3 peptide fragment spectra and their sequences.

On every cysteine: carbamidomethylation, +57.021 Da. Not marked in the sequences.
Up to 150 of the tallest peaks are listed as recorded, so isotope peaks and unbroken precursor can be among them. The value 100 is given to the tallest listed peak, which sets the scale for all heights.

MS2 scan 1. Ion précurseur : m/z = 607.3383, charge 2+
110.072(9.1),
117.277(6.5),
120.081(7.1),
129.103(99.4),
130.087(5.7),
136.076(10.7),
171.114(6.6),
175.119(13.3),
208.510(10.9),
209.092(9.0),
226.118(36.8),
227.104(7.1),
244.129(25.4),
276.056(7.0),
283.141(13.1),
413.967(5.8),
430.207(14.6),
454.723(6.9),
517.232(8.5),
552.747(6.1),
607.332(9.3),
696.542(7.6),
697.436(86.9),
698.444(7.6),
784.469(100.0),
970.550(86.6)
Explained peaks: 175.119 [y1]; 226.118 [b2-H2O]; 227.104 [b2-NH3]; 244.129 [b2]; 430.207 [b3]; 697.436 [y6]; 698.444 [y6 isotope]; 784.469 [y7]; 970.550 [y8]
First choice: DKWSPALQIR (very likely)
Elemental formula: C55H88N16O15 | Precursor mass error: +0.4 ppm | Bonds covered: 4 of 9 | Order not fixed by the main ion series: D1-K2, P5-I9

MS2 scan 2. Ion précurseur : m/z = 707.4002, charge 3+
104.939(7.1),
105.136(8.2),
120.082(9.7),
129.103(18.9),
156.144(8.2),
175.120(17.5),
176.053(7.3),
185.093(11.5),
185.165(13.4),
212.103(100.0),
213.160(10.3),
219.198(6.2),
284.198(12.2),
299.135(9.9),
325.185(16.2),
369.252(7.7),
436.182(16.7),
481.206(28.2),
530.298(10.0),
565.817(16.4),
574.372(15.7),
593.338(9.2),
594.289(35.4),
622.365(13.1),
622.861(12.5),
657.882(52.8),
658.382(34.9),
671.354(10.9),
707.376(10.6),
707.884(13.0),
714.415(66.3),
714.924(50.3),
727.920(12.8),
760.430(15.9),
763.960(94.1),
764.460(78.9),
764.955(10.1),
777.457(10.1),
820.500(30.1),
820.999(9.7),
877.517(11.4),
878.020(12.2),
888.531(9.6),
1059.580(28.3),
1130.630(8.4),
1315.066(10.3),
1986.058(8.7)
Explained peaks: 175.120 [y1]; 185.093 [internal SP]; 185.165 [internal IV-CO]; 212.103 [internal PN]; 213.160 [internal IV]; 284.198 [internal VIA]; 299.135 [internal SPN]; 369.252 [internal IALA]; 481.206 [b5]; 530.298 [y10(2+)]; 565.817 [y11(2+)]; 574.372 [y5]; 594.289 [b6]; 622.365 [y12(2+)]; 622.861 [y12(2+) isotope]; 657.882 [y13(2+)]; 658.382 [y13(2+) isotope]; 714.415 [y14(2+)]; 760.430 [y7]; 763.960 [y15(2+)]; 764.460 [y15(2+) isotope]; 764.955 [y15(2+) 2nd isotope]; 820.500 [y16(2+)]; 820.999 [y16(2+) isotope]; 877.517 [y17(2+)]; 878.020 [y17(2+) isotope]; 888.531 [y8]; 1059.580 [y10]; 1130.630 [y11]
First choice: (-17.03)-QASPNIVIALAGNKADLASKR (near certain)
Elemental formula: C92H158N28O29 | Precursor mass error: +1.8 ppm | Bonds covered: 12 of 20 | Order not fixed by the main ion series: Q1-P4, G12-N13, A15-D16, L17-K20

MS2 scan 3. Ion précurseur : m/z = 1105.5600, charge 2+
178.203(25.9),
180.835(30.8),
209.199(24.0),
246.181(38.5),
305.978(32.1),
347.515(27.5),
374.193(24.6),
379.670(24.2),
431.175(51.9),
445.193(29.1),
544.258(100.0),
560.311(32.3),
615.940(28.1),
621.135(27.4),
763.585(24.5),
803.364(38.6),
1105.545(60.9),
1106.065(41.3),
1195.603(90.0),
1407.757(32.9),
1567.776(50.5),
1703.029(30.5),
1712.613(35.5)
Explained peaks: 246.181 [y2]; 431.175 [b4]; 445.193 [internal TDDL]; 544.258 [b5]; 560.311 [y5]; 803.364 [b7]; 1195.603 [y10]; 1407.757 [y12]; 1567.776 [y13]
First choice: VTDDLVCLVYKTDQAQDVK (very likely)
Elemental formula: C95H156N24O34S | Precursor mass error: +5.3 ppm | Bonds covered: 7 of 18 | Order not fixed by the main ion series: V1-D4, L8-V9, Y10-Q14, A15-D17, V18-K19

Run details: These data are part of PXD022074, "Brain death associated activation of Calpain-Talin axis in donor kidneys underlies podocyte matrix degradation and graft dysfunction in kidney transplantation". The sample material stems from Homo sapiens. The proteins had been digested by trypsin. Mass spectrometer used: Q Exactive HF.